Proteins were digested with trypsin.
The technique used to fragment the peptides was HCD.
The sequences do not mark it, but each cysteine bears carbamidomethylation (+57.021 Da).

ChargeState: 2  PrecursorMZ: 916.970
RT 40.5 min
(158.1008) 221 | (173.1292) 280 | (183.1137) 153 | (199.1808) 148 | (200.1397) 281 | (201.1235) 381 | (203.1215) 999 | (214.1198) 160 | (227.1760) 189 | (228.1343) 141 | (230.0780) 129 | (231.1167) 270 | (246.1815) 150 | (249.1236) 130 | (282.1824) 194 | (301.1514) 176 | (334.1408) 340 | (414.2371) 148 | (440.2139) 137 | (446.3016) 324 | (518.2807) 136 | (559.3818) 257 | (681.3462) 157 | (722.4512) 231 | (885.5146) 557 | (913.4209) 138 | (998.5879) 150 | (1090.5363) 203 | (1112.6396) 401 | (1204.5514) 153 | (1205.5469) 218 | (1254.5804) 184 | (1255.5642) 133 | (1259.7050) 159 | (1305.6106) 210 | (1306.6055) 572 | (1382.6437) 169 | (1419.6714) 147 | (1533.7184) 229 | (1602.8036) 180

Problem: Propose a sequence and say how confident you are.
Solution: MVDNNFNIYYLSLVK
Reliability: secure, 99%

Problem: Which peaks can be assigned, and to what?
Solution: {"y2": 246.18, "y4": 446.30, "y5": 559.38, "y6": 722.45, "y7": 885.51, "y8": 998.59, "y9": 1112.64, "y10": 1259.71, "y13": 1602.80, "b2": 231.12, "a2": 203.12}

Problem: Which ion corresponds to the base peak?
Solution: The ion at m/z 203.1215 is a2, corresponding to the first 2 residues (MV), charge 1+, minus CO.